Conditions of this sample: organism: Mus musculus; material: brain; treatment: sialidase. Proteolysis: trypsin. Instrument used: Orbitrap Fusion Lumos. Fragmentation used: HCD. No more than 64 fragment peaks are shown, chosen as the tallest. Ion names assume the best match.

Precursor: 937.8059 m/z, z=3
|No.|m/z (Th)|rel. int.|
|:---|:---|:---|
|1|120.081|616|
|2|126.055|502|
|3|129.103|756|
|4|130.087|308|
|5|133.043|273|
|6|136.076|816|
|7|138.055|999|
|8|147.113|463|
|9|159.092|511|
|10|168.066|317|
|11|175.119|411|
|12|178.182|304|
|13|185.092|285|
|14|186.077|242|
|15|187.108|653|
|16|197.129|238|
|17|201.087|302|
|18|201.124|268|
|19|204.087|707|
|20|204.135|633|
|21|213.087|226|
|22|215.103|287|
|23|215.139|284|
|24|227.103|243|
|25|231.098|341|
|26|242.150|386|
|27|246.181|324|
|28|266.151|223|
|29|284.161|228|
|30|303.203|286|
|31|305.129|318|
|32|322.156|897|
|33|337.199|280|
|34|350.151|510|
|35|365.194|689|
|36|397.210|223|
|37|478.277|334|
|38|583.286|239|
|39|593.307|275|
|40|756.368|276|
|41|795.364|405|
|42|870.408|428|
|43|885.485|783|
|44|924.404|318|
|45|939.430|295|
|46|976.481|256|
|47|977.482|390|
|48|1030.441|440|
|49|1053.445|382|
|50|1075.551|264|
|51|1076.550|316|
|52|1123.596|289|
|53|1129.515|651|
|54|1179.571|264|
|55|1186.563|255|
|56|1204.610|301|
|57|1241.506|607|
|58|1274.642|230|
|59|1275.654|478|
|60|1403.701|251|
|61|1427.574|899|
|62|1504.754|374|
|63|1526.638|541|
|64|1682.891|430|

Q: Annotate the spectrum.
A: [(136.076, "immonium Y"), (885.485, "y8"), (129.103, "y1-H2O"), (365.194, "b4"), (187.108, "y2-NH3"), (1129.515, "b10"), (204.135, "y2"), (159.092, "immonium W"), (147.113, "y1"), (1030.441, "b9"), (1682.891, "y15"), (870.408, "b8"), (478.277, "b5"), (130.087, "y1-NH3"), (1123.596, "y10"), (303.203, "y3"), (337.199, "a4"), (756.368, "b7"), (593.307, "b6"), (133.043, "immonium C(cam)"), (583.286, "int PEVAW"), (284.161, "int VPS"), (397.210, "int PEVA"), (266.151, "int VPS-H2O")]

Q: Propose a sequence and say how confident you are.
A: GAVHIDYNC[+57.0215]VPSVIYTHPEVAWVGK
Confidence: 99%

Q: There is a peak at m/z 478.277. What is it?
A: m/z 478.277 is labelled b5, which refers to the first 5 residues (GAVHI), charge 1+.

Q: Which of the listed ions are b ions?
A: b4, b5, b6, b7, b8, b9 and b10.

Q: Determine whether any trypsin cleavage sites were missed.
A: None present.

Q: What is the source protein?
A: Dihydrolipoyl dehydrogenase, mitochondrial (DLD, P09622, Homo sapiens), residues 380 to 404; it is shared, with other genes numbering 4.